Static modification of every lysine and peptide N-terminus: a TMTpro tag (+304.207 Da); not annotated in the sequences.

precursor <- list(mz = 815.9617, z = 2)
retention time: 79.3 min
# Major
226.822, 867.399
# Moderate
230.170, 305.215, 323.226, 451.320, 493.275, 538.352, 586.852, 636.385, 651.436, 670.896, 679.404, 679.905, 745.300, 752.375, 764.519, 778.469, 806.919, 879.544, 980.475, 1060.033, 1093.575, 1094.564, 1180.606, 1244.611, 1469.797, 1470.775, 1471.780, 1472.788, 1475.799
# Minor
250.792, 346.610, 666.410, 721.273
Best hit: GMMQDLLSK [very high]
Mods: only the fixed ones | Molecular formula: C58[13C]14H125N13[15N]4O20S2 | Matched intensity: 35% | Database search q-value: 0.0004 | Source protein: Type I restriction-modification system, S subunit (hsdS, Q6MH62) | Taxon: Bdellovibrio bacteriovorus | Observed mass: 1629.909 Da | Order not shown by the fragments: G1-M2, M3-Q4
Peak identities: 451.320 [y1 +K]; 538.352 [y2 +S]; 651.436 [y3 +L]; 764.519 [y4 +L]; 879.544 [y5 +D]; 493.275 [b2 +GM]; 752.375 [b4 +MQ]; 867.399 [b5 +D]; 1093.575 [b7 +LL]; 1180.606 [b8 +S]; 305.215 [cleaved tag]

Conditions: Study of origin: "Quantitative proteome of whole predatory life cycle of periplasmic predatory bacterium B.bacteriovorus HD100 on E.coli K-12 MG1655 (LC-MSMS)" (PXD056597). The biological material was derived from Bdellovibrio bacteriovorus HD100. The sample: strain: HD100 and K-12 MG1655; material: cell pellet; genotype: wild type; medium: Ca/HEPES buffer. The peptides result from digestion with trypsin. The experiment used Orbitrap Fusion Lumos as its mass spectrometer.